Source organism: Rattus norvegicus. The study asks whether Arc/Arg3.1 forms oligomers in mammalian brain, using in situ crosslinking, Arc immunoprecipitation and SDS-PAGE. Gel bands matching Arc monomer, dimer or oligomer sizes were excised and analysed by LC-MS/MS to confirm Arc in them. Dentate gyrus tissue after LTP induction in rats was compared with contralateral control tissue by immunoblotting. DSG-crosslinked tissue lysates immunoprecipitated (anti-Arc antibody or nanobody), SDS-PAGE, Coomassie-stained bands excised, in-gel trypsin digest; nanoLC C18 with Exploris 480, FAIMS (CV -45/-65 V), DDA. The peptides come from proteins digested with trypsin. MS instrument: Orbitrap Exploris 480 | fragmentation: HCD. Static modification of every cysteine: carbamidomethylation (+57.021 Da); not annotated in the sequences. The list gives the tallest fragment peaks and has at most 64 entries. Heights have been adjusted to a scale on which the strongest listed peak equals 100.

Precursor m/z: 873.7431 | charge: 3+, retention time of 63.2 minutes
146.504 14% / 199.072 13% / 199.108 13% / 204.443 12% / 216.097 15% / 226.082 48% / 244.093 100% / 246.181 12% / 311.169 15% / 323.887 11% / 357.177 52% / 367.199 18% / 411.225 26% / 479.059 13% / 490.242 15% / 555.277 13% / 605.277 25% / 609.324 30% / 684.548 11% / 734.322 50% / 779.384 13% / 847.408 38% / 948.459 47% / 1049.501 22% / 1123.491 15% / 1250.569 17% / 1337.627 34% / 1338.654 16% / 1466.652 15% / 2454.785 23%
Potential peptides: {"ENIPTPALESTESSNTTIEDEDVK": "99%"}
Modifications: none
Chemical formula: C108H175N27O48
Theoretical neutral mass: 2618.2083 Da
Precursor error: -0.3 ppm
Matched intensity: 79%
Backbone bonds with an ion: 13 of 23
Measured neutral mass: 2618.207 Da
Order taken from the database: E1-N2, P4-T5, P6-T11, S14-N15, E21-D22, V23-K24
Peaks accounted for:
y2	246.181
y4	490.242
y5	605.277
y6	734.322
y7	847.408
y8	948.459
y9	1049.501
y11	1250.569
y12	1337.627
y13	1466.652
b2	244.093
b3	357.177
b5	555.277
b2-H2O	226.082
a2	216.097
internal PT	199.108
internal PTPA	367.199
internal PALE	411.225
internal PTPALE	609.324